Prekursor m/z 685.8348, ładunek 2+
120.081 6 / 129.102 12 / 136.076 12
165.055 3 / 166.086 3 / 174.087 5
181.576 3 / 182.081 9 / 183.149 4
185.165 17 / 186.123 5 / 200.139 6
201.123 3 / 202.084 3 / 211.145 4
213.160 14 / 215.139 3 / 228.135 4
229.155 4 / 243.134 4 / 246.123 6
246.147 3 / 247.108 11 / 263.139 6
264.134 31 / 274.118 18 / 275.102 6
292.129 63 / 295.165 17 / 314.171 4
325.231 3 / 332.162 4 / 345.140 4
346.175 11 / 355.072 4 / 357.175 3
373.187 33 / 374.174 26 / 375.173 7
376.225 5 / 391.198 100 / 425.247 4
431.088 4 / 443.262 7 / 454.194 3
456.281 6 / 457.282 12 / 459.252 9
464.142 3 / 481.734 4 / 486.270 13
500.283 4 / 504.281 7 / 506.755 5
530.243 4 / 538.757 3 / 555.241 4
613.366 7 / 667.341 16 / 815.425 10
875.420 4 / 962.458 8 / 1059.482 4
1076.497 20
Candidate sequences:
1) NSKLGLSDM[+15.9949]NLY: 0.99
Formula: C58H95N15O21S
Error: +0.2 ppm
Matched intensity: 34%
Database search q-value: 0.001
Protein match: Bleomycin hydrolase (BLMH, Q13867)
Neutral mass: 1369.655 Da
Order taken from the database: N1-S2, K3-L4, S7-D8
Peak identities:
136.08 imm(Y)
174.09 a2
182.08 y1
202.08 b2
295.17 y2
391.20 y3-H2O
425.25 b4-H2O
443.26 b4
481.73 b9 2+
500.28 b5
530.24 b10-NH3 2+
538.76 b10 2+
613.37 b6
815.43 b8
962.46 b9
1059.48 b10-NH3
1076.50 b10

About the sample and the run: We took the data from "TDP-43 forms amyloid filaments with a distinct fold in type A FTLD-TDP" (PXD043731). The sample is from Homo sapiens. The digesting enzyme was chymotrypsin. Peptides were fragmented with HCD and the spectra were recorded on Orbitrap Eclipse.